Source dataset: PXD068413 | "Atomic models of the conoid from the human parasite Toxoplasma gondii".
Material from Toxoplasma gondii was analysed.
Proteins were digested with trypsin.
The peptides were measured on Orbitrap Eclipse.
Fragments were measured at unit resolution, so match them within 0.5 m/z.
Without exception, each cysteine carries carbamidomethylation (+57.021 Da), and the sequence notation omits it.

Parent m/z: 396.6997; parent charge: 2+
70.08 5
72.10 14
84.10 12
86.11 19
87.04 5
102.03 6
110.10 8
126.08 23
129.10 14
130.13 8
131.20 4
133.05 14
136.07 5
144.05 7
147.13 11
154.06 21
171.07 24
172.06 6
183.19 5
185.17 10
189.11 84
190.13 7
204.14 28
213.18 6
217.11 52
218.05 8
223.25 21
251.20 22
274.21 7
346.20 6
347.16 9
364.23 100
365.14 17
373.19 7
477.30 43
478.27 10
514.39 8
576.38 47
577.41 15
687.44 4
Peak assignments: 147.13 [y1+ +K] | 204.14 [y2+ +G] | 364.23 [y3+ +C] | 477.30 [y4+ +I] | 576.38 [y5+ +V] | 217.11 [b2+ +SE] | 129.10 [y1-H2O+] | 346.20 [y3-H2O+] | 347.16 [y3-NH3+] | 687.44 [y6-H2O+] | 189.11 [a2+] | 72.10 [imm V] | 86.11 [imm L/I] | 365.14 [y3+ isotope] | 478.27 [y4+ isotope] | 577.41 [y5+ isotope]
Likeliest peptide: SEVICGK
Confidence in the match: high, 99%
Molecular formula: C32H57N9O12S; Explained intensity: 65%; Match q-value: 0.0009; Organism: Toxoplasma gondii; Stretches of unproven order: S1-E2